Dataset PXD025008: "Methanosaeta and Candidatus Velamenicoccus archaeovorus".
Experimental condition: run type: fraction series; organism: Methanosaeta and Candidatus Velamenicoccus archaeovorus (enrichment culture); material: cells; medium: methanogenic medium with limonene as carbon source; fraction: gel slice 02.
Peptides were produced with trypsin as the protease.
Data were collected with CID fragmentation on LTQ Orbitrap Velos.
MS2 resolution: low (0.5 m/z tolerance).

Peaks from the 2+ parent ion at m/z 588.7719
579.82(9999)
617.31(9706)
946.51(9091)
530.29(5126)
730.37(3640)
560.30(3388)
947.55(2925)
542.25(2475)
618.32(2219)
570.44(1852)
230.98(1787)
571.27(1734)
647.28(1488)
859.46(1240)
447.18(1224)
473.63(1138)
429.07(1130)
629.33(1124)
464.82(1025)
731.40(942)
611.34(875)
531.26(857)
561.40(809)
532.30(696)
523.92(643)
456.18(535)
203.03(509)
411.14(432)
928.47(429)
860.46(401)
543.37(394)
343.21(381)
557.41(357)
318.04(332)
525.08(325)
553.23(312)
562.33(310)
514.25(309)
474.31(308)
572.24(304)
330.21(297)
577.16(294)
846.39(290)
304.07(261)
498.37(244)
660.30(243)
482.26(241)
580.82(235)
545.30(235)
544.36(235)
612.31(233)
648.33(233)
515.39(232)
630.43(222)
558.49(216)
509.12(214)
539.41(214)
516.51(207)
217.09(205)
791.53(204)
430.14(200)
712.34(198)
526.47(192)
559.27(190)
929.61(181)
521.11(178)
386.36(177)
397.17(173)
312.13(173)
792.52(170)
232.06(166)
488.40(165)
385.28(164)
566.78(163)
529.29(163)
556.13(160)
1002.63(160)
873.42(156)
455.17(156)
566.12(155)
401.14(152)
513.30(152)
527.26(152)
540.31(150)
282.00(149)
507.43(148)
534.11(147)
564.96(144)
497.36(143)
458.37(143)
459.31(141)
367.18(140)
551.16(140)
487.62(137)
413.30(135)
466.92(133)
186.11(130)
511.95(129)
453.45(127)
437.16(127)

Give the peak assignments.
m/z 304.07: y2
m/z 530.29: y4
m/z 617.31: y5
m/z 730.37: y6
m/z 859.46: y7
m/z 946.51: y8
m/z 473.63: y8^2+
m/z 230.98: b2
m/z 318.04: b3
m/z 447.18: b4
m/z 560.30: b5
m/z 647.28: b6
m/z 928.47: y8-H2O
m/z 464.82: y8-H2O^2+
m/z 429.07: b4-H2O
m/z 542.25: b5-H2O
m/z 629.33: b6-H2O
m/z 203.03: a2
m/z 579.82: prec-H2O^2+
m/z 430.14: b4-H2O 13C
m/z 531.26: y4 13C
m/z 543.37: b5-H2O 13C
m/z 561.40: b5 13C
m/z 618.32: y5 13C
m/z 630.43: b6-H2O 13C
m/z 648.33: b6 13C
m/z 731.40: y6 13C
m/z 860.46: y7 13C
m/z 929.61: y8-H2O 13C
m/z 947.55: y8 13C

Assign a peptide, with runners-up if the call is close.
TESELSPEER
Confidence in the match: near certain, 99%

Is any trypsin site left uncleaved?
There are none.

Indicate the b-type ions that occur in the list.
b2, b3, b4, b5 and b6.